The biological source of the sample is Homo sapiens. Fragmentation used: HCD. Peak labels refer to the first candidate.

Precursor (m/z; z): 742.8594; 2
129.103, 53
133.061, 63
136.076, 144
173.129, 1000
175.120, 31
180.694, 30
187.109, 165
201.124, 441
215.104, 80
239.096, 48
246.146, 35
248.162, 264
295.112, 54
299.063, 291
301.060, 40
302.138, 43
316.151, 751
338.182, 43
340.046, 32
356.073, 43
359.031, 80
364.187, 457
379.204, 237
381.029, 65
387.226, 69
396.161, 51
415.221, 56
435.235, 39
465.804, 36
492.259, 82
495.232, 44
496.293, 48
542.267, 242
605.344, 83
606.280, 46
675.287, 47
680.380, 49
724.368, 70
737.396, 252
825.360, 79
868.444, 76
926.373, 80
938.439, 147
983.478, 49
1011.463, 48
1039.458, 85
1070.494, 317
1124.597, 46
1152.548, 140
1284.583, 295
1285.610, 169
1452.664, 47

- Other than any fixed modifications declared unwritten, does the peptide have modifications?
  None.

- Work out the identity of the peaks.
  133.061 y(1), 173.129 a(2), 187.109 int(VS), 201.124 b(2), 215.104 int(VD), 246.146 y(2), 302.138 int(DVS), 316.151 b(3), 338.182 int(SHI), 387.226 a(4), 415.221 b(4), 435.235 int(PSHI), 496.293 y(4), 680.380 y(6), 737.396 y(7), 868.444 y(8), 983.478 y(9), 1070.494 y(10), 1152.548 y(11)-NH3, 1284.583 y(12)

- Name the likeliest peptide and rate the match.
  1. TVDVSDMGPSHIIN (99%)

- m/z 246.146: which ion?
  At m/z 246.146 the ion is y(2), which denotes the last 2 residues (IN), charge 1+.

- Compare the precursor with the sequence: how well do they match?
  The deviation from the calculated m/z of 742.8561 is +4.4 ppm.

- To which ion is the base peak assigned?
  m/z 173.129 corresponds to a(2), i.e. the first 2 residues (TV), charge 1+, minus CO.

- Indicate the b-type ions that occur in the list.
  b2, b3 and b4.